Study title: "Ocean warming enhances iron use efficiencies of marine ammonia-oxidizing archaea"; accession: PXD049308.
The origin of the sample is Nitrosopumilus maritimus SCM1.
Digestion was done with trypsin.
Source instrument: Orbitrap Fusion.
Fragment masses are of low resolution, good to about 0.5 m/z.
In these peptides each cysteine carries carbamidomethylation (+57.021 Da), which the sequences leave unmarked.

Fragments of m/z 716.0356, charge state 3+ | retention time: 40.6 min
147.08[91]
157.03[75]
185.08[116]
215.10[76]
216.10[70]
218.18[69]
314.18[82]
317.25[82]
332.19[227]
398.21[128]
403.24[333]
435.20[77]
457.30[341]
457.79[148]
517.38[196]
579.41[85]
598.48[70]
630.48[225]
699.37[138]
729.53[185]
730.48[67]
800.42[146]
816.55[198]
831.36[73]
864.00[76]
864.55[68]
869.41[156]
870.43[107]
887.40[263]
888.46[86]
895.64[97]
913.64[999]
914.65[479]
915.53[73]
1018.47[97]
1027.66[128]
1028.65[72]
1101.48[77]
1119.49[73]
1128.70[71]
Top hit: SPFAPGNESMTNPSVLSLVAK [99%]
Modifications: none
Formula: C94H152N24O31S
Precursor mass error: +3.4 ppm
Share of listed intensity explained: 81%
Cleavages seen: 15 of 20
Neutral mass: 2145.085 Da
Order not shown by the fragments: S1-P2, P5-E8, S17-L18
Annotated peaks:
147.08 y1
157.03 a2
185.08 b2
218.18 y2
314.18 b3-H2O
317.25 y3
332.19 b3
403.24 b4
457.30 y9++
517.38 y5
630.48 y6
729.53 y7
730.48 y7 13C
800.42 b8
816.55 y8
869.41 b9-H2O
887.40 b9
888.46 b9 13C
895.64 y9-H2O
913.64 y9
914.65 y9 13C
1018.47 b10
1027.66 y10
1028.65 y10 13C
1101.48 b11-H2O
1119.49 b11
1128.70 y11